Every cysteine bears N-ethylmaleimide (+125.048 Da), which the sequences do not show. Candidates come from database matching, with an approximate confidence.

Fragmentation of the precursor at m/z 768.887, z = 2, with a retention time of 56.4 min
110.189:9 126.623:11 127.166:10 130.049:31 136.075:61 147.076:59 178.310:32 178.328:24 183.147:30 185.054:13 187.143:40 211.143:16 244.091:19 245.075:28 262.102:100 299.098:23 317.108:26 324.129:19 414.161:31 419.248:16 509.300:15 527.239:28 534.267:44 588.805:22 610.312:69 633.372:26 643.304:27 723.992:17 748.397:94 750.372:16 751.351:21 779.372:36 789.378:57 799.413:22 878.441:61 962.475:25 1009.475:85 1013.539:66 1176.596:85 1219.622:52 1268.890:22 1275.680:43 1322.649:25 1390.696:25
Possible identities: {"TLPIHADPPAYVDQ": 0.99}
Elemental formula: C70H105N17O22
Calculated monoisotopic mass: 1535.7620 Da
Matched intensity: 58%
Bonds covered: 7 of 13
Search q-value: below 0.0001
Order taken from the database: T1-L2, P3-A6, P8-A10
Ion assignments: 262.102 y2, 748.397 b7, 1176.596 b11, 1013.539 b10, 136.075 Y immonium, 147.076 y1, 789.378 y7, 534.267 PIHAD internal, 1275.680 b12, 187.143 a2, 130.049 y1-NH3, 183.147 LP-CO internal, 245.075 y2-NH3, 643.304 PPAYVD internal, 633.372 b6, 1322.649 y12, 1390.696 b13, 588.805 b11^2+, 324.129 HAD internal, 244.091 y2-H2O, 211.143 LP internal

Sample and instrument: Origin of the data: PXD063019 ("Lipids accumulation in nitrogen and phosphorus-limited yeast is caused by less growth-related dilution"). The study covers Yarrowia lipolytica and Rhodotorula toruloides. Conditions of this sample: strain: IFO0880; material: cells; method: label-free data-dependent acquisition, Orbitrap Fusion Lumos. The proteins had been digested by trypsin. Tandem mass spectra were obtained by HCD.